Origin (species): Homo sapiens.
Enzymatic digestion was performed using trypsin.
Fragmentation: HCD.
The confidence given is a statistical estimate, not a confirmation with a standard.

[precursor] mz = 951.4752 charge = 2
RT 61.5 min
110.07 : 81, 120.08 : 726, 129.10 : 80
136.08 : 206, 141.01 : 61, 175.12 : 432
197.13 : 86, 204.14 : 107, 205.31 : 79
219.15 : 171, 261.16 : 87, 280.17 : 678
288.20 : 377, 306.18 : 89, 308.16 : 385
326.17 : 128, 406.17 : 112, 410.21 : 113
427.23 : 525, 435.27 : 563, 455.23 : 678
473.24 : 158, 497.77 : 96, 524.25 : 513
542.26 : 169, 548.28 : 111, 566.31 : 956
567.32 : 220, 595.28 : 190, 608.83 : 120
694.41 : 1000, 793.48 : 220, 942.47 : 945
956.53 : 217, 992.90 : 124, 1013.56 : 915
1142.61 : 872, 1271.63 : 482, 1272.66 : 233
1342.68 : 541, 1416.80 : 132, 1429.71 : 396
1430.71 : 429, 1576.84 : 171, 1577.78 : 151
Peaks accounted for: 175.12 is y(1), 288.20 is y(2), 435.27 is y(3), 566.31 is y(4), 694.41 is y(5), 793.48 is y(6), 956.53 is y(7), 1013.56 is y(8), 1142.61 is y(9), 1271.63 is y(10), 1342.68 is y(11), 1429.71 is y(12), 326.17 is b(3), 473.24 is b(4), 308.16 is b(3)-H2O, 455.23 is b(4)-H2O, 542.26 is b(5)-H2O, 942.47 is precursor-H2O^2, 197.13 is int. PV, 261.16 is int. FL, 120.08 is imm. F, 136.08 is imm. Y, 1430.71 is y(12) isotope
Proposed peptide: EPVFSAEEGYVKMFLR
Estimated probability: 99%
Modifications: none
Molecular formula: C88H132N20O25S
Precursor mass error: -1.8 ppm
Explained intensity: 73%
Bonds covered: 13 of 15